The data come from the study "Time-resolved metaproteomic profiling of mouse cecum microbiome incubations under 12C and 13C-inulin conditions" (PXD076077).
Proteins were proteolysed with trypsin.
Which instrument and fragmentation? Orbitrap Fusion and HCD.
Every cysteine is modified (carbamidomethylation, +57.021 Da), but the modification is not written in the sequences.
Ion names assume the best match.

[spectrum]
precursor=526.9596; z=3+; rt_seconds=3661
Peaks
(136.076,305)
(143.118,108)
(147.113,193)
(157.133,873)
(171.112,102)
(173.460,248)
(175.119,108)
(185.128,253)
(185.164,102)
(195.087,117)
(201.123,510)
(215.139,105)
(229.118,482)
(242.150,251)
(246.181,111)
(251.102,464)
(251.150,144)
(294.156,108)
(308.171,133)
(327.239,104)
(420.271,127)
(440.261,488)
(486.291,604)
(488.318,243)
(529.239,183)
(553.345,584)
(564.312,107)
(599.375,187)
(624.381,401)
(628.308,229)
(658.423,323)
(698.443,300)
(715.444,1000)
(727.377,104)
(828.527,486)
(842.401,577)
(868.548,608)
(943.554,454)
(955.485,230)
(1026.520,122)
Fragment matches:
- 136.076: Y immonium
- 147.113: y1
- 242.150: internal AIG
- 246.181: y2
- 251.102: a2
- 294.156: internal GHV
- 308.171: internal IGH
- 440.261: y4
- 529.239: b4
- 553.345: y5
- 624.381: y6
- 628.308: b5
- 727.377: b6
- 842.401: b7
- 955.485: b8
- 1026.520: b9
Plausible peptides:
1. DYIHVVDLAIGHVK (more likely than not)
2. DYIHVVDLALGHVK (less likely)
These differ only by I and L, which have the same mass.
Observed mass: 1577.857 Da